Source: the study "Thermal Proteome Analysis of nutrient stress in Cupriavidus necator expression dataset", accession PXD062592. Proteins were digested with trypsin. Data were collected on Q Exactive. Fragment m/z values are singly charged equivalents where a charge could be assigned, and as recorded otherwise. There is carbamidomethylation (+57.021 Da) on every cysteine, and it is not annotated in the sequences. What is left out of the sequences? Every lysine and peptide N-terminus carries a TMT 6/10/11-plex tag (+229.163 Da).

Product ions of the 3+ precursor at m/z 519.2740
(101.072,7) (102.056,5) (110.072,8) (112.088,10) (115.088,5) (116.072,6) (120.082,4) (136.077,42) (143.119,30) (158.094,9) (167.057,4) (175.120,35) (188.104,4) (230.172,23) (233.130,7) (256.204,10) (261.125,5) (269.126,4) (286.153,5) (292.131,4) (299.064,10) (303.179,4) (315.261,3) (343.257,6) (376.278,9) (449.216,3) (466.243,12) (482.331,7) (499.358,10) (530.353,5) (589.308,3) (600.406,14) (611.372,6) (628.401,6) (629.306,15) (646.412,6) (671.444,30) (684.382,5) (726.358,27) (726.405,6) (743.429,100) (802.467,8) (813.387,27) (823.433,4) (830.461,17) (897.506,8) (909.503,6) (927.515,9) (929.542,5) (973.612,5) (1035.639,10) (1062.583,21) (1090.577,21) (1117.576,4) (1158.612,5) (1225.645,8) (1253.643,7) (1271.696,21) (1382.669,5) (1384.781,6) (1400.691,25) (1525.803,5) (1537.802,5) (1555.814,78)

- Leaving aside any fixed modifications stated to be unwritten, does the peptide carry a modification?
  No, there is none to report.

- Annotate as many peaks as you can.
  175.120: y1, 303.179: y2, 466.243: y3, 629.306: y4, 726.358: y5, 813.387: y6, 343.257: b1, 499.358: b2, 628.401: b3, 743.429: b4, 830.461: b5, 927.515: b6, 1090.577: b7, 1253.643: b8, 158.094: y1-NH3, 286.153: y2-NH3, 449.216: y3-NH3, 482.331: b2-NH3, 611.372: b3-NH3, 726.405: b4-NH3, 909.503: b6-H2O, 315.261: a1, 600.406: a3, 802.467: a5, 1062.583: a7, 1225.645: a8, 1555.814: precursor, 233.130: int(PY-CO), 261.125: int(PY), 292.131: int(YQ), 101.072: imm. Q, 102.056: imm. E, 112.088: imm. R-NH3, 136.077: imm. Y, 230.172: intact tag

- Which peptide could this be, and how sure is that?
  1. LREDSPYYQR, probability 99%

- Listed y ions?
  y1, y2, y3, y4, y5 and y6.

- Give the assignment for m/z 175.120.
  The peak at m/z 175.120 is y1: the last residue (R), charge 1+.